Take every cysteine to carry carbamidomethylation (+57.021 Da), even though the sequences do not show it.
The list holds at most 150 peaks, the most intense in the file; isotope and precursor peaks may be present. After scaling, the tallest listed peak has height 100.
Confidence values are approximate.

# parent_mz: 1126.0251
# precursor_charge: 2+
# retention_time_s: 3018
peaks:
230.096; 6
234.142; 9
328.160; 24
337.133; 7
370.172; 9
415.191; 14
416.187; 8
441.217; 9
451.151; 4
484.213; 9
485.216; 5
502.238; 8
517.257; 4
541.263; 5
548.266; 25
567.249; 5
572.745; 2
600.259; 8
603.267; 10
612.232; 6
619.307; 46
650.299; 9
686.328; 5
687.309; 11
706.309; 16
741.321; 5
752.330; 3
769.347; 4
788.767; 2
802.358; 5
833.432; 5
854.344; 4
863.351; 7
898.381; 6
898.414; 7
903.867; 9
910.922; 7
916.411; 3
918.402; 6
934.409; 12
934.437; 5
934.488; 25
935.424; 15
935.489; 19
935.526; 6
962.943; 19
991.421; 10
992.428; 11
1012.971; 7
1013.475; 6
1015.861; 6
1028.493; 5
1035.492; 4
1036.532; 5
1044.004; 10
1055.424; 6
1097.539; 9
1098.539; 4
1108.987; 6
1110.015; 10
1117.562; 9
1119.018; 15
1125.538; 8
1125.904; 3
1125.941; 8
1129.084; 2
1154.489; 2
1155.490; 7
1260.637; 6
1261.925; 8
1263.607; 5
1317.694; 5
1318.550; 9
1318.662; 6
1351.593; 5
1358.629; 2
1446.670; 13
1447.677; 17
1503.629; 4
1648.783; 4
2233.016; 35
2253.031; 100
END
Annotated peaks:
m/z 234.142: y2
m/z 548.266: y5
m/z 619.307: y6
m/z 833.432: y8
m/z 934.488: y9
m/z 1097.539: y10
m/z 1446.670: y13
m/z 1648.783: y15
m/z 328.160: b3
m/z 415.191: b4
m/z 603.267: b6
m/z 934.409: b9
m/z 991.421: b10
m/z 1154.489: b11
m/z 650.299: y12-H2O++
m/z 484.213: b5-H2O
m/z 916.411: b9-H2O
m/z 485.216: b5-H2O iso1
m/z 935.489: y9 iso1
m/z 992.428: b10 iso1
m/z 1098.539: y10 iso1
m/z 1447.677: y13 iso1
Proposed peptides:
1. NNVSSTTTEGYYTTLADAQSK (confidence 99%)
Modified residues: none | Formula: C94H147N25O39 | Explained intensity: 35% | Bond coverage: 12 of 20 | Protein: T9SS type B sorting domain-containing protein (Fjoh_4934, A5FA40) | Protein positions: 389-409 | Measured neutral mass: 2250.036 Da

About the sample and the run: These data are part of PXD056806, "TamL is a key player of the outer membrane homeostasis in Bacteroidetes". Sample source (organism): Flavobacterium johnsoniae. Recorded for this sample: medium: CYE medium. The protein sample was treated with trypsin for digestion. The spectra were recorded on timsTOF Pro.